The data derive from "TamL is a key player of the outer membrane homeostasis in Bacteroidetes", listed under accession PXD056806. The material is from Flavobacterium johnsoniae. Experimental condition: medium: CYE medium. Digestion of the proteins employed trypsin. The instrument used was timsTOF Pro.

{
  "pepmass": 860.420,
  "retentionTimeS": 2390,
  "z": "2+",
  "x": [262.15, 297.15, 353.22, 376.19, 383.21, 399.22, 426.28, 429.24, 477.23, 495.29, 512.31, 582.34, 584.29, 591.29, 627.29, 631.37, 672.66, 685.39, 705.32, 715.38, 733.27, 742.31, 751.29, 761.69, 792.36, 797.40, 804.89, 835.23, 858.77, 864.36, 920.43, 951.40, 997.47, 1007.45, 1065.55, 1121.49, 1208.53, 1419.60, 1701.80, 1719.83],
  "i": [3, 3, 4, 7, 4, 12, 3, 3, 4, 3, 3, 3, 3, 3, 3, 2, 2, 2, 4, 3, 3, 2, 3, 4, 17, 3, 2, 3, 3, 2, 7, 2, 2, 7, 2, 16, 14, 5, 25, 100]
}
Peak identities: 262.15 (y2 +SR), 376.19 (y3 +N), 477.23 (y4 +T), 591.29 (y5 +N), 705.32 (y6 +N), 792.36 (y7 +S), 920.43 (y8 +Q), 1007.45 (y9 +S), 1121.49 (y10 +N), 1208.53 (y11 +S), 399.22 (b4), 512.31 (b5 +L), 1419.60 (y13-NH3), 1719.83 (prec)
Top hit: LGIDLSNSQSNNTNSR
Match confidence: 99%
Lower-ranked matches: none close
PTMs: none
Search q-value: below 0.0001
From protein: Cell division protein FtsZ (ftsZ, A0A1J7CQR7)
Position in protein: 622-637
Species: Flavobacterium johnsoniae
Measured neutral mass: 1718.825 Da
Stretches of unproven order: L1-D4, S15-R16